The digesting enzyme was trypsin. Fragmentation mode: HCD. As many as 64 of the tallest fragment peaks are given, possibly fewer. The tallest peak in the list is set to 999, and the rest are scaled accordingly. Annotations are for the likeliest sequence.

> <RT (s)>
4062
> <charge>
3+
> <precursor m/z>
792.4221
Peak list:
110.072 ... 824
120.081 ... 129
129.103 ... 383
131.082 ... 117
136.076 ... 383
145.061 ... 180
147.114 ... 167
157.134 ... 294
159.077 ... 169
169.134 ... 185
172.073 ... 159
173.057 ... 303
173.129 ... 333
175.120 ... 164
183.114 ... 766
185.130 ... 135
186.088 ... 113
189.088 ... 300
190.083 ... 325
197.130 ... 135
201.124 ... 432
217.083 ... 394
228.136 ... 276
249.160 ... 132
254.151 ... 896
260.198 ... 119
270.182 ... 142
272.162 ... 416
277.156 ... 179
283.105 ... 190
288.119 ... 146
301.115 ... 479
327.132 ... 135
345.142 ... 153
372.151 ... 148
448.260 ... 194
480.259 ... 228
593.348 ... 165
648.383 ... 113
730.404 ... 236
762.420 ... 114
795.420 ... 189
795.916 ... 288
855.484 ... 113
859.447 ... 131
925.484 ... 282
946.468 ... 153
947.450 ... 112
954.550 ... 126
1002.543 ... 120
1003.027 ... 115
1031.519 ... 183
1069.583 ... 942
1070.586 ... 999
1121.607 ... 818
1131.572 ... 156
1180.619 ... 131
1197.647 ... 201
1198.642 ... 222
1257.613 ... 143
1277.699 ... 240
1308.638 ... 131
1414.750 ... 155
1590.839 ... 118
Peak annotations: y1 = 147.114, y2 = 260.198, y4 = 448.260, y6 = 648.383, y7 = 762.420, y8 = 925.484, y10 = 1121.607, y12 = 1277.699, y13 = 1414.750, b2 = 173.057, b3 = 301.115, b4 = 372.151, y1-H2O = 129.103, b3-H2O = 283.105, a2 = 145.061, internal GVP = 254.151, internal ASL = 272.162, immonium H = 110.072, immonium Y = 136.076
Proposed sequence: DGQASLLLYHGVPVYNSLGMLK (99%)
Modifications: none
Monoisotopic mass: 2374.2355 Da
Bond coverage: 12 of 21
Measured neutral mass: 2374.244 Da